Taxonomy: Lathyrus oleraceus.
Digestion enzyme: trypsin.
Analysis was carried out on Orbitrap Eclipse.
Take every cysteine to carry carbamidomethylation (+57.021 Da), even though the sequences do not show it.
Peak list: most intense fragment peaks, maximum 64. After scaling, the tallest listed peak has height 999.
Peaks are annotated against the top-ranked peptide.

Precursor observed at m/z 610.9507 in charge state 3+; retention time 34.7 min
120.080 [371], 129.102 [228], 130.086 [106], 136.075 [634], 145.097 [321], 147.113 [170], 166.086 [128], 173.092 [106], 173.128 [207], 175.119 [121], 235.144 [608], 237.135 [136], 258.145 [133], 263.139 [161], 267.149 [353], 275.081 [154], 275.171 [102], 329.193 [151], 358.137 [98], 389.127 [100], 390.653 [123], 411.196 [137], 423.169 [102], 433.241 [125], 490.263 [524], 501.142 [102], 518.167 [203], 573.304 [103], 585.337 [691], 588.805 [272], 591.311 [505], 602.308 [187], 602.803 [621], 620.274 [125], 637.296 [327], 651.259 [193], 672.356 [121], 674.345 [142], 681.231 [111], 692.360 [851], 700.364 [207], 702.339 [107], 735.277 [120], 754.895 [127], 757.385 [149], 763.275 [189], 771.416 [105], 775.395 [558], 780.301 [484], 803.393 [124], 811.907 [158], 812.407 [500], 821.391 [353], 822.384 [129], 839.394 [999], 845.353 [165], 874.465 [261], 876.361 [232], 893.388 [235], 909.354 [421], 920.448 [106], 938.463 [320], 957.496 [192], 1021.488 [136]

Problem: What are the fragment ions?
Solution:
  129.10 y1-H2O
  130.09 y1-NH3
  136.08 immonium Y
  147.11 y1
  235.14 a2
  258.15 y2-NH3
  263.14 b2
  275.08 int. CN
  275.17 y2
  358.14 int. NNE
  389.13 int. CNN
  411.20 y8-H2O^2+
  423.17 b3
  433.24 y4
  490.26 y5
  518.17 int. CNNE
  573.30 y6-H2O
  591.31 y6
  651.26 b5
  674.35 y7-H2O
  692.36 y7
  763.28 b6-NH3
  775.40 y8-CH4SO
  780.30 b6
  821.39 y8-H2O
  839.39 y8
  874.47 y9-CH4SO
  876.36 b7-NH3
  893.39 b7
  920.45 y9-H2O
  938.46 y9

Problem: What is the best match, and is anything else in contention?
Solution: VYCNNELVM(ox)TTGGTQK
Match confidence: confident, 99%
Next best: none

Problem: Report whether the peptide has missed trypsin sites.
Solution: No missed cleavages.

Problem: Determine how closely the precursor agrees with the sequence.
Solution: That is an error of +0.8 ppm, since the calculated m/z is 610.9502.